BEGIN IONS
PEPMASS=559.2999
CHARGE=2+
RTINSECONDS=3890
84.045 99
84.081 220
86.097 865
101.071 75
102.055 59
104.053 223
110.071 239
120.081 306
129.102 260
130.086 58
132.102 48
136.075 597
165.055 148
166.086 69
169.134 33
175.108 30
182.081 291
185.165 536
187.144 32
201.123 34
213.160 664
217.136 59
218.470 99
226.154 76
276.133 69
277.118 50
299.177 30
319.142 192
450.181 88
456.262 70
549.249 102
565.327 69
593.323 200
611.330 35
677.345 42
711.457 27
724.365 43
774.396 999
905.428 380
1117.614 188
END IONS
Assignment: VLMPKVMHY
Probability: 0.99
Elemental formula: C52H84N12O11S2
Calculated mass: 1116.5824 Da
Precursor error: +2.6 ppm
Intensity explained: 70%
Source protein: Scavenger receptor class B member 1 (SCARB1, Q8WTV0)
Position in protein: 435-443
Organism: Homo sapiens
Residues the ladder does not order: V1-L2
Fragment annotation:
182.081 → y1 +Y
319.142 → y2 +H
450.181 → y3 +M
549.249 → y4 +V
677.345 → y5 +K
774.396 → y6 +P
213.160 → b2 +VL
185.165 → a2
226.154 → internal-PK
456.262 → internal-MPKV
593.323 → internal-PKVMH
84.081 → Imm-K-NH3
86.097 → Imm-L/I
104.053 → Imm-M
110.071 → Imm-H
136.075 → Imm-Y

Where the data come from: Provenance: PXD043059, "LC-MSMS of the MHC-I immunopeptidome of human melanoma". Organism of origin: Homo sapiens. Recorded for this sample: extract: MHC class I immunoprecipitated peptides. Protease: none. Instrument: orbitrap.